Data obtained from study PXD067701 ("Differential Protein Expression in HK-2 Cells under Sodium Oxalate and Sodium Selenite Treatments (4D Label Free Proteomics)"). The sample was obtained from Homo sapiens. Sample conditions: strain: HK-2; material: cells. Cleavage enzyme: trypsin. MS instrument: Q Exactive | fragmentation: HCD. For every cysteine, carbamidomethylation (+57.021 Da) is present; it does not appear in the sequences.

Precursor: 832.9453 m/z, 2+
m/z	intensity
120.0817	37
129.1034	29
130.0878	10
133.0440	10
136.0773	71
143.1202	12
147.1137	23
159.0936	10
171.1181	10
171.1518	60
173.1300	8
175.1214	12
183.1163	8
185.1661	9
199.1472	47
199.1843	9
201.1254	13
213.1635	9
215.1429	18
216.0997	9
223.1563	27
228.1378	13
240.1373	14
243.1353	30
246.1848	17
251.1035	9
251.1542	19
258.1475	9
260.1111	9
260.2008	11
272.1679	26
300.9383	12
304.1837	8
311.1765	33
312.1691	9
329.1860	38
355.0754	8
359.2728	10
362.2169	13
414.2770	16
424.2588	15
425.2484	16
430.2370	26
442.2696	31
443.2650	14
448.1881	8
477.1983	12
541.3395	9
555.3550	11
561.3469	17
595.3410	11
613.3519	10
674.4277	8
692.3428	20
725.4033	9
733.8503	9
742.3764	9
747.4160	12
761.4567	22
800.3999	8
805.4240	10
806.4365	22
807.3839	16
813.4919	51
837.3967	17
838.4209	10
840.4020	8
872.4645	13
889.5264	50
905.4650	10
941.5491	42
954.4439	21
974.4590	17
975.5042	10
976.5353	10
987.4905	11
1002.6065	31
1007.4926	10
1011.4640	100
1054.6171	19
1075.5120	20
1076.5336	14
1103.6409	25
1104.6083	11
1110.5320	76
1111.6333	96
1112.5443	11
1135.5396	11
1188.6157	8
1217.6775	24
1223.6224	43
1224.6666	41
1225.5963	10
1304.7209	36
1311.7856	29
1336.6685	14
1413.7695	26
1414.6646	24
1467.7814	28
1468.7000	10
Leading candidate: GISALIVGFDFDGTPR (confidence 99%)
Mods: none | Molecular formula: C76H117N19O23 | Theoretical neutral mass: 1663.8570 Da | Error: +11.5 ppm | Intensity explained: 26% | Bonds covered: 10 of 15 | From protein: Proteasome subunit alpha type-7 (PSMA7, O14818) | Residues: 128-143 | Species: Homo sapiens | Termini: one end was not made by the enzyme | Residues whose order the peaks leave open: G1-S3, F11-D12, G13-P15
Annotated peaks: 175.1214 (y1), 430.2370 (y4), 692.3428 (y6), 807.3839 (y7), 954.4439 (y8), 1011.4640 (y9), 1110.5320 (y10), 1223.6224 (y11), 258.1475 (b3), 329.1860 (b4), 442.2696 (b5), 555.3550 (b6), 240.1373 (b3-18), 311.1765 (b4-18), 424.2588 (b5-18), 143.1202 (a2), 414.2770 (a5), 120.0817 (Imm-F)